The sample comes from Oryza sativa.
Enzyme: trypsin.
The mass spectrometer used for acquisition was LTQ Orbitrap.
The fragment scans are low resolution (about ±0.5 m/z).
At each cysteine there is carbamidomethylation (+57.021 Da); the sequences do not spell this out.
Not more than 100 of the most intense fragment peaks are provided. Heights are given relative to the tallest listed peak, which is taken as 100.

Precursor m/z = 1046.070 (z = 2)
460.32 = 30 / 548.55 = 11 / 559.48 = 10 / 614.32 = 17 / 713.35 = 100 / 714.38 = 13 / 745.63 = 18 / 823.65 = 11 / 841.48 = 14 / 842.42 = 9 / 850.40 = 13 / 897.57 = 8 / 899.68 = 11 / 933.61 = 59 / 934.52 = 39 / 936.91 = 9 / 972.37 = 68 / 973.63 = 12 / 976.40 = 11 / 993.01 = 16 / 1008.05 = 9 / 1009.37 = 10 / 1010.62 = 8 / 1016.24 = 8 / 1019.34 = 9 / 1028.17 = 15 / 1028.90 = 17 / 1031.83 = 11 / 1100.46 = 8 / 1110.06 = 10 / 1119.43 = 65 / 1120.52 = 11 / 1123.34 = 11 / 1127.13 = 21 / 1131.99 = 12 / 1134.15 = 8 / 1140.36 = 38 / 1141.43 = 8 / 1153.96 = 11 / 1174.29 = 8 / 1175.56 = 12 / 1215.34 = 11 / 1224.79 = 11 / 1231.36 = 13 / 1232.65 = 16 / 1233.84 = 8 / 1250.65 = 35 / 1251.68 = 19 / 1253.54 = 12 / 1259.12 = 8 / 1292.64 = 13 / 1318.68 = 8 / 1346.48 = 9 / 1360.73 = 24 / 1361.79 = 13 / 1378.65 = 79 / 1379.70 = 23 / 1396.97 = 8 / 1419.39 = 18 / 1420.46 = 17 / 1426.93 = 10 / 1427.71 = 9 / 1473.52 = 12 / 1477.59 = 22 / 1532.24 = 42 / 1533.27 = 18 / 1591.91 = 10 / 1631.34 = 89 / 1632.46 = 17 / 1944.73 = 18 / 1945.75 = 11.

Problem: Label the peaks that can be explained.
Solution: 713.35 -> b_6; 1378.65 -> y_12; 972.37 -> b_8; 1119.43 -> y_10; 933.61 -> y_8; 934.52 -> y_8+i; 1140.36 -> b_10-H2O; 1250.65 -> y_11; 460.32 -> y_4; 1360.73 -> y_12-H2O; 1379.70 -> y_12+i; 1477.59 -> y_13; 1251.68 -> y_11+i; 1419.39 -> b_12; 614.32 -> b_5; 1420.46 -> b_12+i; 1232.65 -> y_11-H2O; 841.48 -> b_7; 714.38 -> b_6+i; 1361.79 -> y_12-H2O+i; 1120.52 -> y_10+i; 559.48 -> y_5; 1591.91 -> y_14; 842.42 -> b_7+i; 1233.84 -> y_11-H2O+i

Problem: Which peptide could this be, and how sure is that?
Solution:
  (pyro)-QIFQNVQMSVNFLVSLLK [99%]

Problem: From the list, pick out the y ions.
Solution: y4, y5, y8, y10, y11, y12, y13 and y14.

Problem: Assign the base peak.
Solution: The ion at m/z 713.35 is b_6, corresponding to the first 6 residues (QIFQNV), charge 1+.

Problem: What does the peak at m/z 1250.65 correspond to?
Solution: The annotation at m/z 1250.65 is y_11, which stands for the last 11 residues (MSVNFLVSLLK), charge 1+.

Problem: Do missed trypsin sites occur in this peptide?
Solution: Count: 0.